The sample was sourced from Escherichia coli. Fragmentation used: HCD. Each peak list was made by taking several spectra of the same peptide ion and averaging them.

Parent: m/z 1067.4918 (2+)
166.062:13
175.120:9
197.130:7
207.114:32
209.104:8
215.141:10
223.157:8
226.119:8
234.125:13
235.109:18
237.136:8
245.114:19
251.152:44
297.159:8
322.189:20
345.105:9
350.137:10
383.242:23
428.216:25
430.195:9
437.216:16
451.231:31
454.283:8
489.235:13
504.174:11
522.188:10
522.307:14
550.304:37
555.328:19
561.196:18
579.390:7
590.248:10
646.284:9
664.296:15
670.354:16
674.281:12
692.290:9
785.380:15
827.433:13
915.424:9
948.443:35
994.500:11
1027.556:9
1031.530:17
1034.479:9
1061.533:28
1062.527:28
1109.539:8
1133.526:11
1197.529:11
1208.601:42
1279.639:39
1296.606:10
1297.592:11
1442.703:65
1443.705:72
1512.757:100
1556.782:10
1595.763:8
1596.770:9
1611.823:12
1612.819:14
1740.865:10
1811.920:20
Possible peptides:
1. SFDGDGIYAFLYDDTAHVK (99%)
Modified residues: none | Elemental formula: C98H136N22O32 | Monoisotopic mass: 2132.9691 Da | Share of listed intensity explained: 48% | Cleavages seen: 13 of 18
What each peak is:
- a2, 207.114
- b2, 235.109
- internal-DGDG, 345.105
- b3, 350.137
- y3, 383.242
- y4, 454.283
- b5-18, 504.174
- b5, 522.188
- y5, 555.328
- b6-18, 561.196
- a7, 664.296
- y6, 670.354
- b7-18, 674.281
- b7, 692.290
- y7, 785.380
- y8, 948.443
- y9, 1061.533
- y9 M+1, 1062.527
- y10, 1208.601
- y11, 1279.639
- y12, 1442.703
- y12 M+1, 1443.705
- y14-17, 1595.763
- y14-17 M+1, 1596.770
- y14, 1612.819